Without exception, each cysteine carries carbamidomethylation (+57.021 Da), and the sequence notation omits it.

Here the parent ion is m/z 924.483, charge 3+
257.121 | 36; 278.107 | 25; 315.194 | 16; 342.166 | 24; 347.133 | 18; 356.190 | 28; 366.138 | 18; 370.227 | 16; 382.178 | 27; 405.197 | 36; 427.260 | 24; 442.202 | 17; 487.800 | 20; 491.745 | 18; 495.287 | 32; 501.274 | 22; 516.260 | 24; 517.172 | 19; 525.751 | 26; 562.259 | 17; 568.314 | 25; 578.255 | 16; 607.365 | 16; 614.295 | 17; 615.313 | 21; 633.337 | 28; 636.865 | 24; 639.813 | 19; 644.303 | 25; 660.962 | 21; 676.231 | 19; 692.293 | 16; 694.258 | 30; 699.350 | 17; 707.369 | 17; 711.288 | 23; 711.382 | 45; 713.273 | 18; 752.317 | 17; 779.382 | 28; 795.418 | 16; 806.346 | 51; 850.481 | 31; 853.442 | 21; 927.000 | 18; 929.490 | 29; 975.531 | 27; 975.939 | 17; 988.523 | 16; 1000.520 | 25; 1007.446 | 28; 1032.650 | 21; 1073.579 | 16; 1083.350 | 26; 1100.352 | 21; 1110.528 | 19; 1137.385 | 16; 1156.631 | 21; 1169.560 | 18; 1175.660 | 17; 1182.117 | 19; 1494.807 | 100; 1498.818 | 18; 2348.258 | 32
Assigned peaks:
711.382,y5
356.190,y5^2
929.490,y7 +FA
1000.520,y8 +A
1156.631,y10 +GV
1494.807,y14
806.346,b8-NH3
Assignment: NFYGGNGIVGAQVPLGAGVAFACKYLK
Reliability: low
Other contenders: none found
Neutral mass: 2770.427 Da

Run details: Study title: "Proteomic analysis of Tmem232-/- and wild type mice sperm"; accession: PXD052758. In terms of species, the sample is from Mus musculus. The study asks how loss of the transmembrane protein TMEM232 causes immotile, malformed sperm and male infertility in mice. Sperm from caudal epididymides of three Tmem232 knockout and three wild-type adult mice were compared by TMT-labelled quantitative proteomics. The digestion used trypsin. Acquired on timsTOF Pro. Fragment peaks have been charge-reduced to 1+ wherever their charge could be determined.